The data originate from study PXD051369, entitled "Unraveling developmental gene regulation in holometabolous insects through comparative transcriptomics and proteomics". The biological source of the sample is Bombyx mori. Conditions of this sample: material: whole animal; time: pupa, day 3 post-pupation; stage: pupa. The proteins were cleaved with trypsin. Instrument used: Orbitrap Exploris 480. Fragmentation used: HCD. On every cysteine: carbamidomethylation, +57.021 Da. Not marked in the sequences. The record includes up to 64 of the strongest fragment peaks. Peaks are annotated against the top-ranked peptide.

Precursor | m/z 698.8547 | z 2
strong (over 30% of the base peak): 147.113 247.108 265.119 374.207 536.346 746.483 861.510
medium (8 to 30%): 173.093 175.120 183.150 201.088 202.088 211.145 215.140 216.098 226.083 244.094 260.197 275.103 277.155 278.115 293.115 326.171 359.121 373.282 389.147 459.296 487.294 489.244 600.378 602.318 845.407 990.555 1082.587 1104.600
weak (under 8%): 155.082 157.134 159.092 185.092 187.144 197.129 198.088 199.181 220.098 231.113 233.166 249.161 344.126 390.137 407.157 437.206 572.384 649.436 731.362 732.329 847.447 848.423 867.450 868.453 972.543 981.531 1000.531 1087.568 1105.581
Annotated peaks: 147.113 y1, 260.197 y2, 373.282 y3, 536.346 y4, 649.436 y5, 746.483 y6, 861.510 y7, 990.555 y8, 1104.600 y9, 293.115 b2, 407.157 b3, 972.543 y8-H2O, 1087.568 y9-NH3, 275.103 b2-H2O, 389.147 b3-H2O, 265.119 a2, 183.150 int. PI-CO, 211.145 int. PI, 216.098 int. NE-CO, 226.083 int. NE-H2O, 244.094 int. NE, 249.161 int. IY-CO, 277.155 int. IY, 278.115 int. YN, 326.171 int. DPI, 359.121 int. NED, 374.207 int. PIY, 487.294 int. PIYL, 600.378 int. PIYLL
Peptide candidates:
* EYNEDPIYLLK [99%]
Modified residues: none
Molecular formula: C65H97N13O21
Calculated monoisotopic mass: 1395.6922 Da
Matched intensity: 68%
Cleavages seen: 9 of 10
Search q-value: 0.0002
Measured neutral mass: 1395.695 Da
Stretches of unproven order: E1-Y2